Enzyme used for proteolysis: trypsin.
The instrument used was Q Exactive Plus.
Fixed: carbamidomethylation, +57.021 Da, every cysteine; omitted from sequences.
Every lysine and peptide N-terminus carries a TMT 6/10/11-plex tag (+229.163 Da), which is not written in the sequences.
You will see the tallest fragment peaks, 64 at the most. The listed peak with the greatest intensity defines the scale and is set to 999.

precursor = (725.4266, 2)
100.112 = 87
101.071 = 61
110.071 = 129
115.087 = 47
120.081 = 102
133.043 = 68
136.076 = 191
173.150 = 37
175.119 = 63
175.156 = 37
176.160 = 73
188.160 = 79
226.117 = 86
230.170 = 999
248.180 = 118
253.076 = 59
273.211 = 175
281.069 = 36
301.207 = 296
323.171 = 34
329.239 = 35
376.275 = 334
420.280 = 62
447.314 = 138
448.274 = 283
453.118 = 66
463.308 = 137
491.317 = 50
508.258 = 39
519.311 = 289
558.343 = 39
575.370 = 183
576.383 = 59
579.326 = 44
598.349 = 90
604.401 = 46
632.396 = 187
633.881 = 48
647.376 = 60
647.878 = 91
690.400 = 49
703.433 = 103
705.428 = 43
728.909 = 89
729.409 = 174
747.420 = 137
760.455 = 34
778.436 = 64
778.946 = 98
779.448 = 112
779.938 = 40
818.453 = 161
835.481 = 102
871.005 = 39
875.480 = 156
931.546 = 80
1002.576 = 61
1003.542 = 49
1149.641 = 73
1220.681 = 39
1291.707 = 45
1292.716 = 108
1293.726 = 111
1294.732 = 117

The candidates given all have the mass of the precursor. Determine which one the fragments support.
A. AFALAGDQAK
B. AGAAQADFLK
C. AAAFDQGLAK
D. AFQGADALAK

Candidate A: AFALAGDQAK.

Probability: 99%
Peak identities: 101.07 = Imm-Q, 120.08 = Imm-F, 230.17 = tag ion, 273.21 = a1, 301.21 = b1, 376.28 = y1, 420.28 = a2, 447.31 = y2, 448.27 = b2, 491.32 = a3, 519.31 = b3, 558.34 = y3-NH3, 575.37 = y3, 604.40 = a4, 632.40 = b4, 690.40 = y4, 703.43 = b5, 729.41 = y5-H2O, 747.42 = y5, 760.46 = b6, 818.45 = y6, 875.48 = b7, 931.55 = y7, 1002.58 = y8, 1003.54 = b8, 1149.64 = y9